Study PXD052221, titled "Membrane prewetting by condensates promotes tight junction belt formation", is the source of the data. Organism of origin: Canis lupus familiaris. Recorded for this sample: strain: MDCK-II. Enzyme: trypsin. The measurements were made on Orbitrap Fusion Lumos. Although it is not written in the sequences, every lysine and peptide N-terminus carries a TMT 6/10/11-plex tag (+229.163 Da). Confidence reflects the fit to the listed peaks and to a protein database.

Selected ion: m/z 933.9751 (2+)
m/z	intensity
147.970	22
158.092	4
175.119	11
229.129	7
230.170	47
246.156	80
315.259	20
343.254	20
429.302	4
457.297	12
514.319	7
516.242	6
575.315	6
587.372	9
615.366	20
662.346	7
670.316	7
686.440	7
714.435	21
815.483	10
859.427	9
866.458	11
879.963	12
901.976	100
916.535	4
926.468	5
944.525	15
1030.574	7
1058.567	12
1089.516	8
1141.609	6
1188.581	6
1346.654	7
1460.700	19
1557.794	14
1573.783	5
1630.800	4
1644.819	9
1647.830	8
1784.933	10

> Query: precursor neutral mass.
Computed: 1865.936 Da. Method: (m/z − 1.00728) × 2.

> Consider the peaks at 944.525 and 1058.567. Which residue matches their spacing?
Spacing 114.042 -> asparagine (N), residue mass 114.043.

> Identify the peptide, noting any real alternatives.
INGTVTENM(+15.99)SLTDAR (secure)

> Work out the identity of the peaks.
158.092 y1-NH3 | 175.119 y1 | 229.129 y2-NH3 | 230.170 tag ion | 246.156 y2 | 315.259 a1 | 343.254 b1 | 429.302 a2 | 457.297 b2 | 514.319 b3 | 575.315 y5 | 587.372 a4 | 615.366 b4 | 662.346 y6 | 686.440 a5 | 714.435 b5 | 815.483 b6 | 859.427 y8-CH4SO | 901.976 parent-CH4SO++ | 916.535 a7 | 944.525 b7 | 1030.574 a8 | 1058.567 b8 | 1089.516 y10-CH4SO | 1141.609 b9-CH4SO | 1188.581 b9-NH3 | 1346.654 y13-CH4SO | 1460.700 y14-CH4SO | 1557.794 b13-CH4SO

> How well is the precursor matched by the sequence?
The error is 0.0 ppm relative to the theoretical m/z of 933.9751.

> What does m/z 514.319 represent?
Assignment for m/z 514.319: b3, i.e. the first 3 residues (ING), charge 1+.

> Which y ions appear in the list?
y1, y2, y5 and y6.

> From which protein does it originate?
Tight junction protein 2 (TJP2, Q95168), residues 337 to 351 (other genes whose proteins hold it: 4).